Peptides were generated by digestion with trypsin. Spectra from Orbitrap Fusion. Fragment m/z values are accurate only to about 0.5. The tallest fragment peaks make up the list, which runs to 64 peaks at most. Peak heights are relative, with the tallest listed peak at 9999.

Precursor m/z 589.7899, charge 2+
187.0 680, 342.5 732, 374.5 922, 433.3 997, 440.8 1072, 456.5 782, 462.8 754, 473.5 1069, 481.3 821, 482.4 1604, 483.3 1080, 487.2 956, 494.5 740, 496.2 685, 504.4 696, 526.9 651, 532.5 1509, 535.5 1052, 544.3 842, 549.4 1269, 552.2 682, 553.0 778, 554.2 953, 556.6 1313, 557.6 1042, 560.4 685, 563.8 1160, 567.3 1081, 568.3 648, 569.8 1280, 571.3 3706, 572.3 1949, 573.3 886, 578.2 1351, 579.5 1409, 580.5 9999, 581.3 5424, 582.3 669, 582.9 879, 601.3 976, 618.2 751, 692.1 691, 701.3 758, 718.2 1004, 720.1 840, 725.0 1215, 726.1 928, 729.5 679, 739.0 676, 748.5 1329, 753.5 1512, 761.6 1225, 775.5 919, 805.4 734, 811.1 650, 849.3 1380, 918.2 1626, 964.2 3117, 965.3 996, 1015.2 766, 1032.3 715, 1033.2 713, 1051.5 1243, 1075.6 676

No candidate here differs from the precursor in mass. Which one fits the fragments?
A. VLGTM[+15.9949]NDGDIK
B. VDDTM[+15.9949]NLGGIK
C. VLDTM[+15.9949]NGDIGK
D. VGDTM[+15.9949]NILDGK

Answer: B, VDDTM[+15.9949]NLGGIK. In terms of matched b and y ions, the counts are 2 for A, 11 for B, 2 for C and 1 for D.

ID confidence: near certain, 99%
Assigned peaks:
mz,ion
187.0,a2
487.2,y5
578.2,b5
580.5,prec-H2O++
601.3,y6
692.1,b6
748.5,y7
805.4,b7
849.3,y8
964.2,y9
965.3,y9 isotope
1032.3,b10